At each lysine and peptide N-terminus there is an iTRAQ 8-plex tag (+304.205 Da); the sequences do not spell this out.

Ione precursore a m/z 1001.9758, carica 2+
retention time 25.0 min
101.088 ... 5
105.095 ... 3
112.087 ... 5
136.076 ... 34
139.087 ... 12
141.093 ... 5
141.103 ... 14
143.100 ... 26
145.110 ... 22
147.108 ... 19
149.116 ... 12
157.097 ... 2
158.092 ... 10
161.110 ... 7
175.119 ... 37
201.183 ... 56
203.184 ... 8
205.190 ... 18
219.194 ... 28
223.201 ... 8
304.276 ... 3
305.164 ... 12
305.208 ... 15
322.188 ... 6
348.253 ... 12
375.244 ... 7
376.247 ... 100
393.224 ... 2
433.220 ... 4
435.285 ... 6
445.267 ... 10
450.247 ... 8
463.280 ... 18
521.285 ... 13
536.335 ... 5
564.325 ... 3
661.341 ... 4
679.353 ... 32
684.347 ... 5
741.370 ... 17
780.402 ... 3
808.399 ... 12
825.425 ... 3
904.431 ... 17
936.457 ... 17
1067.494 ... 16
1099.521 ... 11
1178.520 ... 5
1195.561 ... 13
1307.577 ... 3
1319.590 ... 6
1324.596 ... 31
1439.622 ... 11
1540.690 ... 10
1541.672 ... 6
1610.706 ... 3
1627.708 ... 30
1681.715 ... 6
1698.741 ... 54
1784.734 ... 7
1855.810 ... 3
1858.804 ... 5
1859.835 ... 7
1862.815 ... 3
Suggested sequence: ASTDEQYYGYAGAFR
Posterior probability: 99%
Mods: only the fixed ones
Molecular formula: C83[13C]7H127N22[15N]O29
Error: -0.2 ppm
Share of listed intensity explained: 59%
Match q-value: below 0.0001
Species: Acanthochromis polyacanthus
Measured neutral mass: 2001.937 Da
Assigned peaks:
imm R-NH3 112.09
imm Y 136.08
y1-NH3 158.09
y1 175.12
y2-NH3 305.16
y2 322.19
a1 348.25
b1 376.25
y3 393.22
y4-NH3 433.22
a2 435.29
b2-H2O 445.27
y4 450.25
b2 463.28
y5 521.29
a3 536.34
b3 564.33
b4-H2O 661.34
b4 679.35
y6 684.35
y7 741.37
a5 780.40
b5 808.40
y8 904.43
b6 936.46
y9 1067.49
b7 1099.52
y10-NH3 1178.52
y10 1195.56
y11-NH3 1307.58
b9 1319.59
y11 1324.60
y12 1439.62
y13 1540.69
b12 1610.71
y14 1627.71

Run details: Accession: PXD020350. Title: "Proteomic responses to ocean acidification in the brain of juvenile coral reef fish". This one is from Acanthochromis polyacanthus. Sample details: material: whole brain; time: juvenile, 5 weeks old; extract: protein, tryptic peptides, SCX fractionated; mixed channels: control and elevated CO2 (short-term, long-term, inter-generational) for sensitive and tolerant parental phenotypes. Digest: trypsin. Measurements were performed with Q Exactive HF as the instrument.